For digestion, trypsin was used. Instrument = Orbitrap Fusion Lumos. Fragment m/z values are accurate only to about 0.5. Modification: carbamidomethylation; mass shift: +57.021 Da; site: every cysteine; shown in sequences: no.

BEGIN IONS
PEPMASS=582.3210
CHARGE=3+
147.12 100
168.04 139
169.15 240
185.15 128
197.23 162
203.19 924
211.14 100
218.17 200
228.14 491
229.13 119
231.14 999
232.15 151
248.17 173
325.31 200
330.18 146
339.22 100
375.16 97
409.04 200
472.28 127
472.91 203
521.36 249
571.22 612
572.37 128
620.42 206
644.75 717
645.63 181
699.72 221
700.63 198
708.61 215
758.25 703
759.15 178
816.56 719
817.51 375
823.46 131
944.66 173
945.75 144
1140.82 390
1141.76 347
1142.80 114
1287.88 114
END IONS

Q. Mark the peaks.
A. y1 +K at 147.12; y2 +A at 218.17; y5 +SSE at 521.36; y6 +V at 620.42; y8 +PV at 816.56; y8++ at 409.04; y9 +K at 944.66; y11 +PV at 1140.82; y11++ at 571.22; y12 +F at 1287.88; y12++ at 644.75; y13++ +Q at 708.61; y14++ +V at 758.25; b2 +TE at 231.14; b3 +V at 330.18; a2 at 203.19; y9++ or y13+++ at 472.91; y13-H2O++ or b13++ at 699.72; y8 iso1 at 817.51; y11 iso1 at 1141.76

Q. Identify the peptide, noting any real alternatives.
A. TEVQFPVKPVVSSEAK, confident

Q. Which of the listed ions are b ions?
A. b2 and b3.

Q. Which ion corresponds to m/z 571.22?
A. That peak, m/z 571.22, is y11++: the last 11 residues (PVKPVVSSEAK), charge 2+.

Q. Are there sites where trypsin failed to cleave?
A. The peptide contains none.

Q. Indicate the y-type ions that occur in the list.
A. y1, y2, y5, y6, y8, y9, y11, y12, y13 and y14.